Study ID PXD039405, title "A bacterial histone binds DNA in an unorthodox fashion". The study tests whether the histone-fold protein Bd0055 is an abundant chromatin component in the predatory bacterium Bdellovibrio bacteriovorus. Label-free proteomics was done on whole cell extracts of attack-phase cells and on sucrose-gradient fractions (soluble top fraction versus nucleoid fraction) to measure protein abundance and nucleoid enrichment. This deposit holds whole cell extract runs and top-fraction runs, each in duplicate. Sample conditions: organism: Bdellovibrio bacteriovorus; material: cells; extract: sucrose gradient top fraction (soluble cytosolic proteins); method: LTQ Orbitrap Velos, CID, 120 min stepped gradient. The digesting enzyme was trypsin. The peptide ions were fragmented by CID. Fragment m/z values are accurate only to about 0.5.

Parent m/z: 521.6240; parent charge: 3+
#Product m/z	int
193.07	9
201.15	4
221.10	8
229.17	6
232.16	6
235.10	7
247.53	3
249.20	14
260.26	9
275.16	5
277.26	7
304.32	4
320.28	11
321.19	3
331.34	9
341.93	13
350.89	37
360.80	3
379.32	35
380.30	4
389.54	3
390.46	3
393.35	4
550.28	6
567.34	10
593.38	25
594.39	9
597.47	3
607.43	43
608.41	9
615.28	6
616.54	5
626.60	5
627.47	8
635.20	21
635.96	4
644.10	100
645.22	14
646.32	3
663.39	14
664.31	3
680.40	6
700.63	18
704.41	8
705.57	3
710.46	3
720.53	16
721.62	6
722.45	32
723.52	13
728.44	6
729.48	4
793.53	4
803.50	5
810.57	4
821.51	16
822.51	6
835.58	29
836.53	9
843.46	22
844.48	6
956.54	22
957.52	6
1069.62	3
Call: YINHSIDLIYAIK (near certain)
Modified residues: none | Molecular formula: C74H115N17O20 | Protein match: Uncharacterized protein (B9G79_08605, A0A1Z3N826) | Taxon: Bdellovibrio bacteriovorus | Measured neutral mass: 1561.850 Da | Order not shown by the fragments: N3-S5, I12-K13
Peak annotations:
260.26  y2+
331.34  y3+
607.43  y5+
304.32  y5++
720.53  y6+
360.80  y6++
835.58  y7+
644.10  y11++
700.63  y12++
277.26  b2+
615.28  b5+
728.44  b6+
843.46  b7+
956.54  b8+
1069.62  b9+
710.46  b6-H2O+
249.20  a2+
608.41  y5+ 13C
721.62  y6+ 13C
729.48  b6+ 13C
836.53  y7+ 13C
844.48  b7+ 13C
957.52  b8+ 13C